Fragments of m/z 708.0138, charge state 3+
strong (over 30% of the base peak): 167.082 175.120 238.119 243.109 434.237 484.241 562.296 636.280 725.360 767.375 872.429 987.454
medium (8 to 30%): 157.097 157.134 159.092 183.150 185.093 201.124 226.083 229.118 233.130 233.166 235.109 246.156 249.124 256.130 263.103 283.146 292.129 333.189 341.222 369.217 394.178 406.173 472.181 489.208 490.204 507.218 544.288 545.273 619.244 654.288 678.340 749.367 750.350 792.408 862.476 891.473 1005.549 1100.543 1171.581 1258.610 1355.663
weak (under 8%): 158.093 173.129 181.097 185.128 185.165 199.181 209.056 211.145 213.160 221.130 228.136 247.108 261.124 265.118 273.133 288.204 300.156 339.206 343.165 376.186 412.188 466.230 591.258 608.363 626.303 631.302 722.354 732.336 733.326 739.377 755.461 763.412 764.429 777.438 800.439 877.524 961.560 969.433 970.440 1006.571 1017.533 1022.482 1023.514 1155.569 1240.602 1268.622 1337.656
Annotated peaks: 987.454: y8 | 725.360: y6 | 872.429: y7 | 562.296: y5 | 243.109: b2 | 636.280: b5-H2O | 434.237: y4 | 484.241: internal-PSALD | 238.119: internal-PSA-H2O | 175.120: y1 | 167.082: internal-PS-H2O | 767.375: b6 | 1100.543: y9 | 1355.663: y12 | 256.130: internal-PSA | 489.208: b4-H2O | 406.173: b3 | 185.093: internal-PS | 1258.610: y11 | 333.189: y3 | 394.178: internal-YTF-H2O | 226.083: b2-NH3 | 1171.581: y10 | 235.109: internal-DF-CO | 750.350: b6-NH3 | 157.097: internal-PS-CO | 678.340: y12++ | 507.218: b4 | 654.288: b5 | 545.273: y5-NH3 | 749.367: b6-H2O | 229.118: internal-LD | 183.150: internal-IP-CO | 249.124: internal-TF | 157.134: internal-AL-CO | 201.124: internal-LD-CO | 292.129: internal-QY | 369.217: internal-IPSA | 263.103: internal-DF | 544.288: y5-H2O | 246.156: y2 | 1337.656: y12-H2O | 247.108: internal-YT-H2O | 739.377: a6 | 412.188: internal-YTF | 221.130: internal-TF-CO | 185.128: internal-AL | 211.145: internal-IP | 158.093: y1-NH3 | 265.118: internal-YT | 300.156: internal-ALD | 1240.602: y11-H2O | 376.186: internal-LDF
Sequence: NQYTFIPSALDFYQTSAR (prob. 0.99)
Monoisotopic mass: 2121.0167 Da
Precursor mass error: +1.3 ppm
Explained intensity: 79%
Measured neutral mass: 2121.020 Da
Peptide ends: one end was not made by the enzyme

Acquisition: Species sampled: Bombyx mori. The sample: material: whole animal; time: pupa, day 3 post-pupation; stage: pupa. Enzyme: trypsin. Peptides were fragmented with HCD and the spectra were recorded on Orbitrap Exploris 480.